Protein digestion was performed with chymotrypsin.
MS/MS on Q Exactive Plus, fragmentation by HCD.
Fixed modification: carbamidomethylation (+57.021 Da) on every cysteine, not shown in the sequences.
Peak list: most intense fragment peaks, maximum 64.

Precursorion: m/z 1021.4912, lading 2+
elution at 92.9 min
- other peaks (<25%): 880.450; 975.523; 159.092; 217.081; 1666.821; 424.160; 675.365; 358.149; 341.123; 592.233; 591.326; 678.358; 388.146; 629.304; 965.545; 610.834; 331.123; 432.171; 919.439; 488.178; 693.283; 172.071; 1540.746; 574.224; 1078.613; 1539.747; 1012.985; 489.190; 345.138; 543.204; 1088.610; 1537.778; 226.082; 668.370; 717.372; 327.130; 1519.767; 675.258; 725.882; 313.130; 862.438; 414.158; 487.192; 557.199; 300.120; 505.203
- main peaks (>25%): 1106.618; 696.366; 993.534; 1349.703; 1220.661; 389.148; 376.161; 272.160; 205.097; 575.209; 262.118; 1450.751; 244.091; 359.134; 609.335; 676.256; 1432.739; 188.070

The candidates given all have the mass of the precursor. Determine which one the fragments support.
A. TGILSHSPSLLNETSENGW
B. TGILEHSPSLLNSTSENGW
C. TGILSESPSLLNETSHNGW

Candidate A. For the b and y ions, the match counts are 19 for A, 14 for B and 7 for C.

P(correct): 99%
Explained peaks: 159.092 -> immonium W | 172.071 -> int(NG) | 205.097 -> y1 | 217.081 -> int(SE) | 226.082 -> int(NE-H2O) | 244.091 -> int(NE) | 262.118 -> y2 | 272.160 -> b3 | 327.130 -> int(NET-H2O) | 331.123 -> int(SEN) | 345.138 -> int(NET) | 358.149 -> y3-H2O | 359.134 -> y3-NH3 | 376.161 -> y3 | 388.146 -> int(SENG) | 432.171 -> int(NETS) | 487.192 -> y4-H2O | 488.178 -> y4-NH3 | 505.203 -> y4 | 574.224 -> y5-H2O | 575.209 -> y5-NH3 | 591.326 -> b6-H2O | 592.233 -> y5 | 609.335 -> b6 | 610.834 -> b12²⁺ | 668.370 -> a7 | 676.256 -> y6-NH3 | 678.358 -> b7-H2O | 693.283 -> y6 | 696.366 -> b7 | 717.372 -> b14-NH3²⁺ | 725.882 -> b14²⁺ | 862.438 -> b9-H2O | 880.450 -> b9 | 965.545 -> a10 | 975.523 -> b10-H2O | 993.534 -> b10 | 1012.985 -> precursor-NH3²⁺ | 1088.610 -> b11-H2O | 1106.618 -> b11 | 1220.661 -> b12 | 1349.703 -> b13 | 1432.739 -> b14-H2O | 1450.751 -> b14 | 1519.767 -> b15-H2O | 1537.778 -> b15 | 1666.821 -> b16